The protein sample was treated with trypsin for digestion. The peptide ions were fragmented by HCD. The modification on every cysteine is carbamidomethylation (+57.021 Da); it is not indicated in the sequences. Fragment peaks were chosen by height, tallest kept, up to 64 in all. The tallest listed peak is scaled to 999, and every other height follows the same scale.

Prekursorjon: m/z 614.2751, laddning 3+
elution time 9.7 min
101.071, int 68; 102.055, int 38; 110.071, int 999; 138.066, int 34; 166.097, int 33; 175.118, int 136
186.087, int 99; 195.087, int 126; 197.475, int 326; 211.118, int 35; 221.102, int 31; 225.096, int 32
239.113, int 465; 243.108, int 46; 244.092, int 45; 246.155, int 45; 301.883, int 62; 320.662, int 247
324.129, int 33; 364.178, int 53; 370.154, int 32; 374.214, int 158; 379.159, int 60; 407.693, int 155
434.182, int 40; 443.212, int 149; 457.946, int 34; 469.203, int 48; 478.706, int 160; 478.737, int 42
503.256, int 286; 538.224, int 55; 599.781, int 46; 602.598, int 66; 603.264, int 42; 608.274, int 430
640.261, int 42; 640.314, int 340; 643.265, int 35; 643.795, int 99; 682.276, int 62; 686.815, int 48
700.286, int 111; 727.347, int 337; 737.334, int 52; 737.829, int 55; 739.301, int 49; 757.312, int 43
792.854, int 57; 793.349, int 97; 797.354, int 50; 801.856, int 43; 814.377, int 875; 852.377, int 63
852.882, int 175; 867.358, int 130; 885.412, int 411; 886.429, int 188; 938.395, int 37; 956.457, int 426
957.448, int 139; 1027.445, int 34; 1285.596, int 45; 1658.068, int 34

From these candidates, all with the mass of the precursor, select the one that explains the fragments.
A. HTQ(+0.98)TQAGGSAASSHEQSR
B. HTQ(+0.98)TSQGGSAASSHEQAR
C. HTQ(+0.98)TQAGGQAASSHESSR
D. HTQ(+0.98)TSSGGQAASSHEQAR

It's D: HTQ(+0.98)TSSGGQAASSHEQAR.

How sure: 99%
Peak assignments:
101.07: Imm-Q
102.06: Imm-E
110.07: Imm-H
175.12: y1
186.09: internal-GQ
211.12: a2
221.10: b2-H2O
225.10: internal-SH
239.11: b2
243.11: internal-GGQ
246.16: y2
320.66: y5^2
364.18: y6^2
370.15: b8-H2O^2
374.21: y3
379.16: b8^2
407.69: y7^2
434.18: b9-H2O^2
443.21: y8^2
469.20: b4
478.71: b10^2
503.26: y4
538.22: b5-H2O
599.78: y12^2
608.27: precursor-H2O^3
640.31: y5
643.27: b6
682.28: b7-H2O
686.82: y14^2
700.29: b7
727.35: y6
737.33: y15^2
739.30: b8-H2O
757.31: b8
792.85: y16-H2O^2
793.35: y16-NH3^2
797.35: y7-NH3
801.86: y16^2
814.38: y7
852.38: y17^2
867.36: b9-H2O
885.41: y8
938.40: b10-H2O
956.46: y9
1027.45: b11
1285.60: y13